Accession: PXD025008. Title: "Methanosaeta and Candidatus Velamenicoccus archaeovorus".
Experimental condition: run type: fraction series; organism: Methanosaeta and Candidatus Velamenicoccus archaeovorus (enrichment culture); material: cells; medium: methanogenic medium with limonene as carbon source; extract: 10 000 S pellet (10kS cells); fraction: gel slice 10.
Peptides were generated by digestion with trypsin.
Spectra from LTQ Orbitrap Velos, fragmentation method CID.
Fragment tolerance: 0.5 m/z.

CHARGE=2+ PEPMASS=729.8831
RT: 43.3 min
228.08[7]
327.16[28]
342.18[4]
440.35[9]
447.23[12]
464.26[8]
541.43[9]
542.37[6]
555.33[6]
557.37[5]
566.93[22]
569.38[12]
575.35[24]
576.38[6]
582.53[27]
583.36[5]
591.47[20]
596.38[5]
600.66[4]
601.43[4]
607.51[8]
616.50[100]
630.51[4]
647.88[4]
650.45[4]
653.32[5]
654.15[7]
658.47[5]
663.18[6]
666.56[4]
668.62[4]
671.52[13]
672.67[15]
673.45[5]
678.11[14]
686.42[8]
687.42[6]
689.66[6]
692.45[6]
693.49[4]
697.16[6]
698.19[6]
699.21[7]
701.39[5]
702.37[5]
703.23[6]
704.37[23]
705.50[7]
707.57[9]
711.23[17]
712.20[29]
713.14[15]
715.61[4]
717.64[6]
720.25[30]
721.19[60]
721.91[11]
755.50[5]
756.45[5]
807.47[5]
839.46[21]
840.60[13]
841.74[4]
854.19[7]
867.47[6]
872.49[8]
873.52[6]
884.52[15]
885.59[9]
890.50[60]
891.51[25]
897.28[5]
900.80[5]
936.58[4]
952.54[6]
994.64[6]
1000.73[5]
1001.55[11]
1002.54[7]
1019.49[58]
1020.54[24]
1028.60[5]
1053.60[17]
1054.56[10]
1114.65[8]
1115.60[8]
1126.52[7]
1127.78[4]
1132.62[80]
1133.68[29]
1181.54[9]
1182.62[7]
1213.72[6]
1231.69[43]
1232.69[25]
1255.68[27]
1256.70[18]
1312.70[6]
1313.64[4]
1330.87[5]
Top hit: NIVLEWEKNEGK, probability 0.99
Formula: C65H103N17O21
Calculated mass: 1457.7514 Da
Precursor mass error: +0.1 ppm
Bond coverage: 9 of 11
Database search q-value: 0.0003
Residues whose order the peaks leave open: N1-I2, N9-E10
Peak labels:
b2 228.08
b3 327.16
b4 440.35
y4 447.23
a5 541.43
y5-18 557.37
y9^2+ 566.93
b5 569.38
y5 575.35
y5 isotope 576.38
y10^2+ 616.50
y6-18 686.42
y6 704.37
y6 isotope 705.50
precursor-18^2+ 721.19
b6 755.50
b7-17 867.47
y7-18 872.49
b7 884.52
b7 isotope 885.59
y7 890.50
y7 isotope 891.51
b8-18 994.64
y8-18 1001.55
y8 1019.49
y8 isotope 1020.54
y9-18 1114.65
y9-17 1115.60
y9 1132.62
y9 isotope 1133.68
y10-18 1213.72
y10 1231.69
y10 isotope 1232.69
b10 1255.68
b10 isotope 1256.70
b11 1312.70
b11 isotope 1313.64